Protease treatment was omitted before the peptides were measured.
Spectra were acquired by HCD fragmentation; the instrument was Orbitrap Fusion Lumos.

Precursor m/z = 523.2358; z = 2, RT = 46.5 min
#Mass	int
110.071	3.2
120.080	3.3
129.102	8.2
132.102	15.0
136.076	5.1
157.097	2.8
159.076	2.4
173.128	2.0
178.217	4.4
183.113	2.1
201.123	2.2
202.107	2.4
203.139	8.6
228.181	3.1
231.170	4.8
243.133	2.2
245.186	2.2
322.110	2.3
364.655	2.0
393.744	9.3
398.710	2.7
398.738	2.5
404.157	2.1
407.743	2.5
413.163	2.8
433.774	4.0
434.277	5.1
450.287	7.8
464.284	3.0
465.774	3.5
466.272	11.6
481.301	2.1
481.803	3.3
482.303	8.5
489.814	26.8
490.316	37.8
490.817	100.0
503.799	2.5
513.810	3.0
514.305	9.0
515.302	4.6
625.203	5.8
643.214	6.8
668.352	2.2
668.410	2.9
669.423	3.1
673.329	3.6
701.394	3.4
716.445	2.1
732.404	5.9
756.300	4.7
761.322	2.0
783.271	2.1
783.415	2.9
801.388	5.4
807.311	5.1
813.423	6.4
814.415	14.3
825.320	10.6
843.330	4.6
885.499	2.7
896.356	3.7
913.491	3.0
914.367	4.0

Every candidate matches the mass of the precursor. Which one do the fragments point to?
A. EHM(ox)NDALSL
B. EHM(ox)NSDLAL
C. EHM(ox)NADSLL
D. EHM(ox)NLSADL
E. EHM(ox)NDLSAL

Option E. How many b and y ions match? 4 for A, 4 for B, 3 for C, 3 for D and 7 for E.

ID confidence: confident, 99%
What each peak is: imm H = 110.071; y1 = 132.102; y2 = 203.139; b5++ = 322.110; b7-H2O++ = 413.163; b5-H2O = 625.203; b5 = 643.214; b6 = 756.300; b7-H2O = 825.320; b7 = 843.330; b8-H2O = 896.356; b8 = 914.367